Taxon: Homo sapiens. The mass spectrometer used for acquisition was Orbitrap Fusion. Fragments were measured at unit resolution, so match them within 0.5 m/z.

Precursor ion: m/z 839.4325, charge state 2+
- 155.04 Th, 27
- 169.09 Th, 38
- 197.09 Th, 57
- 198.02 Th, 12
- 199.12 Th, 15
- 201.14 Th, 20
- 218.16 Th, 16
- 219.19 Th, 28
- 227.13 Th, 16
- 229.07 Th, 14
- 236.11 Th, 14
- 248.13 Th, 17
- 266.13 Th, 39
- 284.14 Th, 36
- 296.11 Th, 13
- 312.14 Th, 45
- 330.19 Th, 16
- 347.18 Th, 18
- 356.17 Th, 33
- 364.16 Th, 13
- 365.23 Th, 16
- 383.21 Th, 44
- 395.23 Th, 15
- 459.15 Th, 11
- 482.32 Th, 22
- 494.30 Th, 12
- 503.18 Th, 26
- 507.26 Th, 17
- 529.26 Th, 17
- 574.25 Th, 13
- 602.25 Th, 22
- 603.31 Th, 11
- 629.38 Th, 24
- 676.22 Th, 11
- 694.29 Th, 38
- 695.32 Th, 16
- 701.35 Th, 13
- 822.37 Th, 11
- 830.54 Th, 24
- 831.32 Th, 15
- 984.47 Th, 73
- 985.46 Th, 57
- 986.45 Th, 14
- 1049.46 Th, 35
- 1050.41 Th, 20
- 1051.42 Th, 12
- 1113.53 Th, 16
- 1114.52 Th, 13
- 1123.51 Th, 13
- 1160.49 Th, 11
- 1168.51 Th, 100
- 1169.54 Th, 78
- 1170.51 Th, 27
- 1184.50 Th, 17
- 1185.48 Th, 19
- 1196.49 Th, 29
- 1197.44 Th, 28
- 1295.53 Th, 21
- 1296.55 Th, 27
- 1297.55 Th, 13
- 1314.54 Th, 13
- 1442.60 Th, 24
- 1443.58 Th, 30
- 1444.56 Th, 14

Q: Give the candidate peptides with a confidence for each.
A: {"K[Label:13C(6)15N(2)]VEEAEPEEFVVEK[Label:13C(6)15N(2)]": "99%"}

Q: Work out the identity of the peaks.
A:
- 984.47: y8
- 985.46: y8 M+1
- 383.21: y3
- 266.13: y2-H2O
- 694.29: b6
- 284.14: y2
- 1049.46: b9
- 1196.49: b10
- 219.19: b2-NH3
- 1296.55: y11-NH3
- 155.04: y1
- 629.38: y5
- 830.54: precursor-H2O^2
- 1442.60: y12
- 482.32: y4
- 1295.53: b11
- 1050.41: b9 M+1
- 347.18: b3-H2O
- 1184.50: y10
- 365.23: b3
- 1113.53: y9
- 218.16: b2-H2O
- 695.32: b6 M+1
- 236.11: b2
- 1114.52: y9 M+1
- 1297.55: y11-NH3 M+1
- 494.30: b4
- 676.22: b6-H2O

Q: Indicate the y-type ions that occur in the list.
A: y1, y2, y3, y4, y5, y8, y9, y10 and y12.

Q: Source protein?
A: Chromobox protein homolog 3 (CBX3, Q13185), residues 21 to 34.